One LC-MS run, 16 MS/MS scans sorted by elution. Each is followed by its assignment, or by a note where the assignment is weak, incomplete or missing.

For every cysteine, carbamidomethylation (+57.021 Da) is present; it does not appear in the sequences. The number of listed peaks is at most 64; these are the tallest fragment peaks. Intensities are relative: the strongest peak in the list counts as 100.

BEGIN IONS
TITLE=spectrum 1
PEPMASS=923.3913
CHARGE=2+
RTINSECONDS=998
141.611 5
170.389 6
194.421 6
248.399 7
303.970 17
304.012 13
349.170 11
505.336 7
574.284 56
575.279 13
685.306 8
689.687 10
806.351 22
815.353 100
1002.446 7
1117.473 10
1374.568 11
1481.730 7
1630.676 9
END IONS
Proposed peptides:
  TDPGTQEN[Deamidated]GNEQPQSDK [0.85]
Formula: C72H112N22O35; Monoisotopic mass: 1844.7660 Da; Explained intensity: 69%; Protein match: Endomucin (EMCN, Q0VCS5); Order not fixed by the main ion series: T1-D2, P3-T5, Q6-E7, G9-Q12, P13-Q14, S15-K17
Fragment ions: y3 349.170 | y5 574.284 | y9 1002.446 | y10 1117.473 | y12 1374.568 | y15++ 815.353 | y6-NH3 685.306 | y15-H2O++ 806.351

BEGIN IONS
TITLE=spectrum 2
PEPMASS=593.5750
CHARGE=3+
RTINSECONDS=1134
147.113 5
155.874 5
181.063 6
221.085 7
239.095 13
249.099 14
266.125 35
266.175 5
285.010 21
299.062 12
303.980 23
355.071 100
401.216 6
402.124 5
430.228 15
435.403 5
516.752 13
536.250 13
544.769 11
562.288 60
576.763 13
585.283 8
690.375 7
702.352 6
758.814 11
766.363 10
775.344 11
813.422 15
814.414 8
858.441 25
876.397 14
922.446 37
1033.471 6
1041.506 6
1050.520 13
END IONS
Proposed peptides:
  NM[Oxidation]CDEHVTSEEPGEK via the M+1 peak [0.85]
Formula: C69H108N20O31S2; Monoisotopic mass: 1776.6931 Da; Explained intensity: 11%; Protein match: Chloride channel protein (CLCN6, E1BK15); Order not fixed by the main ion series: N1-M2, C3-H6, S9-E11, P12-E14
Fragment ions: y1 147.113 | y4 430.228 | y7 775.344 | y8 876.397 | y13++ 758.814 | b6++ 402.124

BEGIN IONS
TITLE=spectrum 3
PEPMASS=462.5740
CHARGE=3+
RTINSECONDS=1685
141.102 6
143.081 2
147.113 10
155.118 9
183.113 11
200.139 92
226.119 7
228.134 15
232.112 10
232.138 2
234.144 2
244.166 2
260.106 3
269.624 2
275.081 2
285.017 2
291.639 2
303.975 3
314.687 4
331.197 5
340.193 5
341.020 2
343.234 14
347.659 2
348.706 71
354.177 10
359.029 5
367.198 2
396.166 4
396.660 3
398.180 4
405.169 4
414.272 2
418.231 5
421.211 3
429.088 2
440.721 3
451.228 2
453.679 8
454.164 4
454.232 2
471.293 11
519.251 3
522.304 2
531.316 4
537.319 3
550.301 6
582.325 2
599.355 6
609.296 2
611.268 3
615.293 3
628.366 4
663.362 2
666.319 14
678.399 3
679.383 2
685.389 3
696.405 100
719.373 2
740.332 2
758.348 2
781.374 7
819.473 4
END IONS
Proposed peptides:
  PYHTTTGPLSPSK [0.90]
Formula: C62H96N16O20; Monoisotopic mass: 1384.6987 Da; Explained intensity: 9%; Protein match: Gap junction alpha-1 protein (GJA1, P18246); Order not fixed by the main ion series: P1-H3
Fragment ions: y1 147.113 | y2 234.144 | y3 331.197 | y4 418.231 | y5 531.316 | y6 628.366 | y6++ 314.687 | y7 685.389 | b3 398.180 | b7 758.348 | b5-H2O++ 291.639 | b7-H2O 740.332 | b10-H2O++ 519.251

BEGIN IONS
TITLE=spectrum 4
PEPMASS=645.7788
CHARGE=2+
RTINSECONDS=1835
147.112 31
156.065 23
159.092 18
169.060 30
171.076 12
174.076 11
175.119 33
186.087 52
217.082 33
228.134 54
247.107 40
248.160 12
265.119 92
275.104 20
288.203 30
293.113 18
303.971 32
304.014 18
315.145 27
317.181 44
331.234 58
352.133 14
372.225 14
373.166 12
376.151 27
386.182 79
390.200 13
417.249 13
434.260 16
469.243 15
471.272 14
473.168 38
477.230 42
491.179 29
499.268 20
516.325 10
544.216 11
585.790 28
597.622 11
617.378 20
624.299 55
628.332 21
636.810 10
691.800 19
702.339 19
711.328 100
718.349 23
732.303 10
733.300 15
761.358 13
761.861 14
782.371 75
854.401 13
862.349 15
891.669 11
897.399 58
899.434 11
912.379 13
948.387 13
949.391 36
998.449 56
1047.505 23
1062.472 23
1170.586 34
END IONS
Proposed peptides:
  EYTDASFSNQ[Deamidated]K [0.85]
  EYTDASFSN[Deamidated]QK [0.15]
The fragments leave the site open.
Formula: C55H79N13O23; Monoisotopic mass: 1289.5412 Da; Explained intensity: 35%; Protein match: ferroxidase (CP, A0A3Q1NJB1); Order not fixed by the main ion series: E1-Y2, N9-Q10
Fragment ions under the best match: y1 147.112 | y3 390.200 | y4 477.230 | y5 624.299 | y6 711.328 | y7 782.371 | y8 897.399 | y9 998.449 | b2 293.113 | y3-NH3 373.166 | b2-H2O 275.104 | b3-H2O 376.151 | b4-H2O 491.179 | a2 265.119

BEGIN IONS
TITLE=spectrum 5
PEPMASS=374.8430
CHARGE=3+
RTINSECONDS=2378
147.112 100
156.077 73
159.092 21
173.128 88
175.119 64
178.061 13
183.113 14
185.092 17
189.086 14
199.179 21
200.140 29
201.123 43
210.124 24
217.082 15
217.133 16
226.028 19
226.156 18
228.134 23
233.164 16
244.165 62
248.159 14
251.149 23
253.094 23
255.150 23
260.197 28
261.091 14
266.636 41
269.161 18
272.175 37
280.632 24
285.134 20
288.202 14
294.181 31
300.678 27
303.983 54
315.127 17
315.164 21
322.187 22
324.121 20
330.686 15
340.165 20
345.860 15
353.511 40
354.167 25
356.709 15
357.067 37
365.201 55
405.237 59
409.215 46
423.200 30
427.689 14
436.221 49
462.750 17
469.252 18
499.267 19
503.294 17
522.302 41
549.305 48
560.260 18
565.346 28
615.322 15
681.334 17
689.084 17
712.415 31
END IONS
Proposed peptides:
  HDLGHFM[Oxidation]LH [0.75]
Fragment ions: y1 156.077 | y2 269.161 | b2 253.094 | b4 423.200 | b5 560.260 | b5++ 280.632 | b6++ 354.167 | b7++ 427.689 | y2-H2O 251.149 | y4-CH4SO 499.267 | parent-CH4SO+++ 353.511

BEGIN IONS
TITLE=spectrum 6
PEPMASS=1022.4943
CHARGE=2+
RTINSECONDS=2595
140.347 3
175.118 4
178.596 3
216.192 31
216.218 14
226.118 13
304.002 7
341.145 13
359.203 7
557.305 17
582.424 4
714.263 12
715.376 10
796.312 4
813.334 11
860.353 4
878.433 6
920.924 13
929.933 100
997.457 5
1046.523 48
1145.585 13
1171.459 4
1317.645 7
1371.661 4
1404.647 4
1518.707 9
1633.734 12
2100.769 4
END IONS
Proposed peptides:
  LAPQN[Deamidated]GGSGDVPAYGTPTPSR via the M+1 peak [0.90]
Formula: C87H135N25O32; Monoisotopic mass: 2041.9705 Da; Explained intensity: 72%; Protein match: Torsin-1A-interacting protein 1 (TOR1AIP1, F1N4E5); Order not fixed by the main ion series: L1-A2, P3-Q4, G6-S8, G9-D10, P12-A13, G15-T16, P17-T18, P19-S20
Fragment ions: y1 175.118 | y3 359.203 | y5 557.305 | y7 715.376 | y8 878.433 | y10 1046.523 | y11 1145.585 | y13 1317.645 | y16 1518.707 | y17 1633.734 | y19++ 929.933 | b11 997.457 | y19-H2O++ 920.924 | int PQ 226.118 | int PQN[Deamidated] 341.145

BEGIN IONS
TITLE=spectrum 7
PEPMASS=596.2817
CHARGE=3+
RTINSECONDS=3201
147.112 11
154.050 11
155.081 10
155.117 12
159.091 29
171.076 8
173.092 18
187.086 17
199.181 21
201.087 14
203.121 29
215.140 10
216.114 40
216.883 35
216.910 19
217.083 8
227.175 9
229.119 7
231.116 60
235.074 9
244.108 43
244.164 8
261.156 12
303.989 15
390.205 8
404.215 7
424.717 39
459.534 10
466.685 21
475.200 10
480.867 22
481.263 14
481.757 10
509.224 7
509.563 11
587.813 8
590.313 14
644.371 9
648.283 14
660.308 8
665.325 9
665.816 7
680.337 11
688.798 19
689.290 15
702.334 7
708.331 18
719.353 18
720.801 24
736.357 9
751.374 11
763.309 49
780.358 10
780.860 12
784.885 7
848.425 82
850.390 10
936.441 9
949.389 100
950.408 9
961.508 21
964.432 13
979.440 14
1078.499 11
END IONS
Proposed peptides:
  AEEQHLVEMEDTLNK via the M+1 peak [0.90]
Formula: C74H120N20O29S; Monoisotopic mass: 1784.8251 Da; Explained intensity: 14%; Protein match: CAP-Gly domain containing linker protein 1 (CLIP1, A0A3Q1MMB2); Order not fixed by the main ion series: A1-E2, E3-L6, D11-L13
Fragment ions: y1 147.112 | y2 261.156 | y5 590.313 | y6 719.353 | y7 850.390 | y8 979.440 | y9 1078.499 | b2 201.087 | b6 708.331 | b8 936.441 | y6-NH3 702.334 | a2 173.092 | a6 680.337

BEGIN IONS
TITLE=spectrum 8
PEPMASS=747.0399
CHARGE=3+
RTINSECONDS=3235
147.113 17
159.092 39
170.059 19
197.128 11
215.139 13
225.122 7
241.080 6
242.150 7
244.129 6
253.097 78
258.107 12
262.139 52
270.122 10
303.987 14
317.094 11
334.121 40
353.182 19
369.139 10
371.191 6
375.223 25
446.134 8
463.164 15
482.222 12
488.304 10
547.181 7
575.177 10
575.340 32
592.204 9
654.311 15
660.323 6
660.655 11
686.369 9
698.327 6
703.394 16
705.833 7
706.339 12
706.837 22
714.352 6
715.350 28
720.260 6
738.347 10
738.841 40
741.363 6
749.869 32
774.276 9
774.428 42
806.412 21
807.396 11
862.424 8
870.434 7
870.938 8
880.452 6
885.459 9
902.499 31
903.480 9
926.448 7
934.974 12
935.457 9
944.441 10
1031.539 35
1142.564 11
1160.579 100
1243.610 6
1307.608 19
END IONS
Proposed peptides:
  ELQEQLAQQQVHVEM[Oxidation]DVAK [0.90]
Formula: C94H155N27O34S; Monoisotopic mass: 2238.0950 Da; Explained intensity: 20%; Protein match: Glial fibrillary acidic protein (GFAP, Q28115); Order not fixed by the main ion series: E1-Q3, Q8-V11, V13-A18
Fragment ions: y1 147.113 | y7 807.396 | y8 944.441 | y12++ 714.352 | y13++ 749.869 | y14++ 806.412 | y15++ 870.434 | y16++ 934.974 | b3 371.191 | b6 741.363 | y8-CH4SO 880.452 | y8-H2O 926.448 | y12-NH3++ 705.833 | b2-H2O 225.122 | b3-H2O 353.182 | b4-H2O 482.222 | a2 215.139 | y12-NH3++ isotope 706.339 | y15++ isotope 870.938

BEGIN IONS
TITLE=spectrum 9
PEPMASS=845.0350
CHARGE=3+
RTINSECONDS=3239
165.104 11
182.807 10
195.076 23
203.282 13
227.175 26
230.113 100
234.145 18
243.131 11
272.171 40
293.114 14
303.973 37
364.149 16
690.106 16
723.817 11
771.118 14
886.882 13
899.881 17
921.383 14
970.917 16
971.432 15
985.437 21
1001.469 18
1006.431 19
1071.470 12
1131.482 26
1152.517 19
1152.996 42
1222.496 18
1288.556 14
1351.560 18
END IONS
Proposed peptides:
  TQYEAVASSN[Deamidated]M[Oxidation]HEAEEWYRSK [0.60]
  TQYEAVASSNM[Oxidation]HEAEEWYR[Deamidated]SK [0.10]
The fragments leave the site open.
Fragment ions under the best match: y2 234.145 | y15++ 921.383 | y16++ 970.917 | y17++ 1006.431 | y19++ 1152.517 | b2 230.113 | int YEA 364.149

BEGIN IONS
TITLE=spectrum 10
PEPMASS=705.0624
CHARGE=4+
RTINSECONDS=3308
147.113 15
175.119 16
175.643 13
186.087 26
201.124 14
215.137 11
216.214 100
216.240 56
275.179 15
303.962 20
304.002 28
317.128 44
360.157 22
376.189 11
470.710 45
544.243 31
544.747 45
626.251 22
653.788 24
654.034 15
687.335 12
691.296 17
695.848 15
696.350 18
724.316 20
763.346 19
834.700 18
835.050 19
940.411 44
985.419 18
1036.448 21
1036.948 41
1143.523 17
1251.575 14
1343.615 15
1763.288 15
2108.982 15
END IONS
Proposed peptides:
  MGQAGSTISN[Deamidated]SHAQPFDFPDDHQNSK [0.35]
  MGQAGSTISNSHAQ[Deamidated]PFDFPDDHQNSK [0.10]
  MGQAGSTISNSHAQPFDFPDDHQNSK via the M+1 peak [0.05]
Fragment ions under the best match: y1 147.113 | y8 940.411 | y8++ 470.710 | y9++ 544.243 | y18++ 1036.448 | y18+++ 691.296 | b3 317.128 | b20-NH3++ 1036.948 | int PFD 360.157

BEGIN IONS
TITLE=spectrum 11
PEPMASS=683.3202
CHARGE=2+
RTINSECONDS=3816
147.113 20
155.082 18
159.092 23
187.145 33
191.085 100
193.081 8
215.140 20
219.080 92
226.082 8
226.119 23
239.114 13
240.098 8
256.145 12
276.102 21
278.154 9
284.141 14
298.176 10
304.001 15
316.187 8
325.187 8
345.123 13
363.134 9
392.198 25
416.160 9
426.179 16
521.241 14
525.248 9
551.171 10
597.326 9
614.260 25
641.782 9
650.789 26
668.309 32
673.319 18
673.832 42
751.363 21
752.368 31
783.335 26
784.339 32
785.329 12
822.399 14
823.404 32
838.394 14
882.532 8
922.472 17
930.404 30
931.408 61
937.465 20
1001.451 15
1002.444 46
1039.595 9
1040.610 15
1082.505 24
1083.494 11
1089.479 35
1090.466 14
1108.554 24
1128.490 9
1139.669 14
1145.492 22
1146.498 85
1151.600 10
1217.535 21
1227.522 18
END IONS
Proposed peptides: unknown

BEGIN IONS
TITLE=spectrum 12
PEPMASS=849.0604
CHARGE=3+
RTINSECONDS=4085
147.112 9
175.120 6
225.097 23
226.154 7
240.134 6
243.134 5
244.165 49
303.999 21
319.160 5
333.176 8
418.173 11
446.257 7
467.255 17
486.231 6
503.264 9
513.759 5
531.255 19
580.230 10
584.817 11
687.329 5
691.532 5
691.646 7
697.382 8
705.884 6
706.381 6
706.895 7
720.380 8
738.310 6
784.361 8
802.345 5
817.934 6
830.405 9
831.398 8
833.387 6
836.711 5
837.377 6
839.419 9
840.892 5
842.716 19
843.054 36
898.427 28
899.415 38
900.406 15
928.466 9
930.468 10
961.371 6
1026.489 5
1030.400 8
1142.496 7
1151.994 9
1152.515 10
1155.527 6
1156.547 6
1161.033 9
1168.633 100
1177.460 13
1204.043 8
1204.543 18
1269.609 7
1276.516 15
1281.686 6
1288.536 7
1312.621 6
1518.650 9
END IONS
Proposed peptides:
  HSSYEDELSEVLEKPN[Deamidated]DQAEPK [0.95]
Formula: C108H165N27O44; Monoisotopic mass: 2544.1504 Da; Explained intensity: 39%; Order not fixed by the main ion series: S3-L8, S9-E10, D17-E20
Fragment ions: y1 147.112 | y2 244.165 | y6 687.329 | y7 802.345 | y8 899.415 | y10 1156.547 | y11 1269.609 | y20++ 1161.033 | y21++ 1204.543 | b2 225.097 | b8 961.371 | b10 1177.460 | b11 1276.516 | b13 1518.650 | y2-H2O 226.154 | y7-H2O 784.361 | y20-NH3++ 1152.515 | b9-H2O 1030.400 | b10-H2O++ 580.230 | b20-H2O++ 1142.496 | parent-H2O+++ 843.054

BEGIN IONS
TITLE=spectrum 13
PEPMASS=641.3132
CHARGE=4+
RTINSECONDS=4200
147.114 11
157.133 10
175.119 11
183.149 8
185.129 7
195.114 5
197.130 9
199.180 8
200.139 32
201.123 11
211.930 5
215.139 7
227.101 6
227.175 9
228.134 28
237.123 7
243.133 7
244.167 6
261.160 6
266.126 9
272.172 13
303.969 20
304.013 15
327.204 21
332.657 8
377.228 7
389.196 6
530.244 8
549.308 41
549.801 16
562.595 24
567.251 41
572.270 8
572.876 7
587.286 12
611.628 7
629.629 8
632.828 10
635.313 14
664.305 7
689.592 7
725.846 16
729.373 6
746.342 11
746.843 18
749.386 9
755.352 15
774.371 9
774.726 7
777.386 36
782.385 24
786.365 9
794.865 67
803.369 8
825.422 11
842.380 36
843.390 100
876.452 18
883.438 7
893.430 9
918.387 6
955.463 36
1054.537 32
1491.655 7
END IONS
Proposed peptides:
  HQATEPIVPPPLEFSDSESSTHR via the M+1 peak [0.99]
Formula: C111H169N31O39; Monoisotopic mass: 2560.2194 Da; Explained intensity: 40%; Protein match: Synemin (SYNM, E1BIS6); Order not fixed by the main ion series: H1-Q2, A3-E5, P11-S15, S17-E18, S19-H22
Fragment ions: y1 175.119 | y5 587.286 | y7 803.369 | y8 918.387 | y13 1491.655 | y13++ 746.342 | y14++ 794.865 | y14+++ 530.244 | y15++ 843.390 | y15+++ 562.595 | b2 266.126 | b5 567.251 | b6 664.305 | b6++ 332.657 | b7 777.386 | b7++ 389.196 | b8 876.452 | y13++ isotope 746.843

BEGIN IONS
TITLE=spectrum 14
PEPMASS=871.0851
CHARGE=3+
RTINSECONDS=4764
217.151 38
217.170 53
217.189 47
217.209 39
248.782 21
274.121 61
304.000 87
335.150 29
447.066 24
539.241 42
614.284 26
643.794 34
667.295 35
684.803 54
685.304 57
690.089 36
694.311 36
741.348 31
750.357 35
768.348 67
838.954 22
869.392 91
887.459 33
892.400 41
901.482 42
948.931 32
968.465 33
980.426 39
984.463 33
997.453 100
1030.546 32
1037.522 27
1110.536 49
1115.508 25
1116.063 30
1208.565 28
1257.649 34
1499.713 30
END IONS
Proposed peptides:
  AAMGAGISHM[Oxidation]NDLTIIQTTQGFCR via the M+2 peak [0.80]
  AAM[Oxidation]GAGISHMNDLTIIQTTQGFCR via the M+2 peak [0.10]
The fragments leave the site open.
Protein match: PGM2 protein (PGM2, A6QQ11)
Fragment ions under the best match: y2 335.150 | y4 539.241 | y5 667.295 | y6 768.348 | y7 869.392 | y8 997.453 | y9 1110.536 | b3 274.121 | b15 1499.713 | b15++ 750.357 | y8-NH3 980.426 | b14-H2O++ 684.803 | b14-NH3++ 685.304 | b15-H2O++ 741.348

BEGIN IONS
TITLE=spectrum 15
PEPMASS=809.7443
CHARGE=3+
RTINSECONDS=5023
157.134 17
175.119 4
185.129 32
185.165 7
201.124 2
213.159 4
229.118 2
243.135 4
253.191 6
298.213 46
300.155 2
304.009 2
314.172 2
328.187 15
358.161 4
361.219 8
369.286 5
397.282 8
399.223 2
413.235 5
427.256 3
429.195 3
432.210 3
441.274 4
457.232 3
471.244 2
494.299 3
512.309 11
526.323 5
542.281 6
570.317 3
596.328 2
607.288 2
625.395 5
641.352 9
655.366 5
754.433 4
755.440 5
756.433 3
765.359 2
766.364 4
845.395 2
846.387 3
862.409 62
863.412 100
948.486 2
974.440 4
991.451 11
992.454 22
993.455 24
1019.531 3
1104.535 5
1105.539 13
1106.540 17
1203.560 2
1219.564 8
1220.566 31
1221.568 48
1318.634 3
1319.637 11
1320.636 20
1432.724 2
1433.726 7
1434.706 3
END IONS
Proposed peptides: not identified

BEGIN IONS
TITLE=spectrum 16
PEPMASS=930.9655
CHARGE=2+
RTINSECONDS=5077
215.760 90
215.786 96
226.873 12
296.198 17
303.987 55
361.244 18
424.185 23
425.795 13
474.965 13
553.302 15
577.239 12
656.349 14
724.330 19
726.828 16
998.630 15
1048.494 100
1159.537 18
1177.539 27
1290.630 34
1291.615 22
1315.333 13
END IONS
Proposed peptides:
  LTVADALEPVQFEDGEK [0.65]
  LTVADALEPVQFEDGQ[Deamidated]K [0.15]
  LTVADALEPVQ[Deamidated]FEDGQK [0.05]
Fragment ions under the best match: y5 577.239 | y9 1048.494 | y10 1177.539 | y11 1290.630 | y10-H2O 1159.537 | b3-H2O 296.198 | b6-H2O 553.302

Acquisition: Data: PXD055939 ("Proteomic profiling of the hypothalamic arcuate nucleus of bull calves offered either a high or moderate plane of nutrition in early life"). In terms of species, the sample is from Bos taurus. The study asks how a high versus moderate plane of nutrition from 2 to 12 weeks of age affects the proteome of the hypothalamic arcuate nucleus in dairy bull calves, in the context of earlier reproductive development. Arcuate nucleus tissue was collected at 12 weeks of age from calves in both diet groups and analysed by label-free proteomics, alongside miRNA and mRNA sequencing. Tissue homogenised with beads, protein extracted and digested with the PreOmics iST kit; peptides in 3% acetonitrile/0.1% formic acid analysed by label-free nanoLC-MS/MS on an M-Class UPLC coupled to a Q Exactive HF-X; MaxQuant/Andromeda search. Sample conditions: material: hypothalamic arcuate nucleus. Protein cleavage by trypsin. Precursors were fragmented using HCD.